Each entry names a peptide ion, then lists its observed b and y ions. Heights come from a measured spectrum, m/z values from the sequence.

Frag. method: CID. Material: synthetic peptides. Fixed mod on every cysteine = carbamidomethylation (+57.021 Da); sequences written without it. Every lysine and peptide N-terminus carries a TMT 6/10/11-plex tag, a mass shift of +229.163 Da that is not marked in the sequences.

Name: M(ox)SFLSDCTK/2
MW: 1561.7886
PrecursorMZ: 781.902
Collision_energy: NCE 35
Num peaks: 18
376.28 14 y1
377.21 12 b1
464.24 6 b2
476.75 4 y6²⁺
477.32 7 y2
593.80 5 y8²⁺
611.31 14 b3
637.35 100 y3
724.39 34 b4
752.38 18 y4
811.42 5 b5
839.41 29 y5
926.45 61 b6
952.50 24 y6
1086.48 7 b7
1099.57 10 y7
1186.60 24 y8
1187.53 15 b8

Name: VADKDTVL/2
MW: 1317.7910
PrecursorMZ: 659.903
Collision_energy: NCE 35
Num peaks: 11
329.24 6 b1
400.28 3 b2
436.78 3 b4²⁺
494.30 100 b5²⁺
495.79 2 y7²⁺
515.30 33 b3
544.82 29 b6²⁺
594.36 45 b7²⁺
804.50 28 y5
919.53 4 y6
990.57 13 y7

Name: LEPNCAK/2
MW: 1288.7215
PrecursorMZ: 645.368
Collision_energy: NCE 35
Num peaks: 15
343.25 21 b1
361.20 1 y4²⁺
376.28 15 y1
409.72 3 y5²⁺
447.31 8 y2
472.30 72 b2
474.24 2 y6²⁺
569.35 3 b3
607.34 9 y3
683.39 3 b4
721.39 5 y4
818.44 100 y5
843.42 4 b5
914.46 6 b6
947.48 20 y6

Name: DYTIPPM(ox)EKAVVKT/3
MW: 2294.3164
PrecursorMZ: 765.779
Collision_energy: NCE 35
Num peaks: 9
345.20 33 b1
552.38 33 y6²⁺
609.31 33 b3
675.46 17 y4
722.39 100 b4
738.95 50 y9²⁺
746.50 83 y5
787.47 50 y10²⁺
976.07 17 y13²⁺

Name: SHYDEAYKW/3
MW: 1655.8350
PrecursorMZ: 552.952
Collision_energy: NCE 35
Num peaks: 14
309.17 4 b3²⁺
363.21 4 y3²⁺
366.68 36 b4²⁺
431.20 61 b5²⁺
454.26 18 b2
466.72 100 b6²⁺
562.36 50 y2
617.32 7 b3
725.42 36 y3
726.88 29 b8²⁺
732.35 4 b4
796.46 11 y4
925.50 7 y5
932.43 7 b6

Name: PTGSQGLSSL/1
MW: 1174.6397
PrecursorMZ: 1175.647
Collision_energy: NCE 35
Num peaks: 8
428.27 26 b2
485.29 24 b3
572.32 38 b4
700.38 71 b5
757.40 91 b6
870.49 100 b7
957.52 56 b8
1044.55 29 b9